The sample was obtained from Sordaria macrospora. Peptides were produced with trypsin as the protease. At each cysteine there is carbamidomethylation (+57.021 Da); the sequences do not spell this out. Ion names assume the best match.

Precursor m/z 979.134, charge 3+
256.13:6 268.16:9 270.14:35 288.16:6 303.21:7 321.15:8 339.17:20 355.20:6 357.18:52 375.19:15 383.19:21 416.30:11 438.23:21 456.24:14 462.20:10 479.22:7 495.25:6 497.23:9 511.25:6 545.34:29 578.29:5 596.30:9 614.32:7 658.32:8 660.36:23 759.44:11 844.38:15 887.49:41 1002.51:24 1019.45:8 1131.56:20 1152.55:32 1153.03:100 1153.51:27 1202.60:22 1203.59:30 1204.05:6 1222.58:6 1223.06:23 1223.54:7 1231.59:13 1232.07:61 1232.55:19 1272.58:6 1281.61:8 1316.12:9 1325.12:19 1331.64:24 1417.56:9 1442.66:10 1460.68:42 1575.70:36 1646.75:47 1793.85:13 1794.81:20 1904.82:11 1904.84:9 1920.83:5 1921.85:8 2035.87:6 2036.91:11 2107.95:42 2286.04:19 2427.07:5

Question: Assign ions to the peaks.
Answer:
- 357.18: b4-H2O
- 1646.75: y14
- 1460.68: y12
- 2107.95: y18
- 887.49: y7
- 1575.70: y13
- 270.14: b3-H2O
- 1152.55: y20 2+
- 545.34: y4
- 1331.64: y11
- 1002.51: y8
- 660.36: y5
- 1223.06: y22-NH3 2+
- 1202.60: y10
- 383.19: int(PVAD)
- 1131.56: y9
- 2286.04: y20-H2O
- 375.19: b4
- 456.24: b5-H2O
- 1793.85: y15
- 1231.59: y22 2+
- 2036.91: y17
- 759.44: y6
- 416.30: y3
- 1442.66: y12-H2O
- 462.20: int(ADQF)
- 1316.12: y24-NH3 2+
- 268.16: int(PVA)
- 1904.84: y16-NH3
- 1921.85: y16
- 658.32: int(PVADQF)
- 614.32: b7-H2O
- 303.21: y2
- 256.13: int(GTP)
- 1222.58: y22-H2O 2+
- 288.16: b3
- 355.20: int(VGTP)
- 511.25: int(PVADQ)
- 1272.58: y23-NH3 2+

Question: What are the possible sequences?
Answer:
* TSVSVGTPVADQFADEEAEDQVDELRK 99%

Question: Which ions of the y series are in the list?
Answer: y2, y3, y4, y5, y6, y7, y8, y9, y10, y11, y12, y13, y14, y15, y16, y17, y18, y20 and y22.

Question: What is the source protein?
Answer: Orotidine 5'-phosphate decarboxylase (SMACR_07225, A0A8S8ZL45), residues 162 to 188.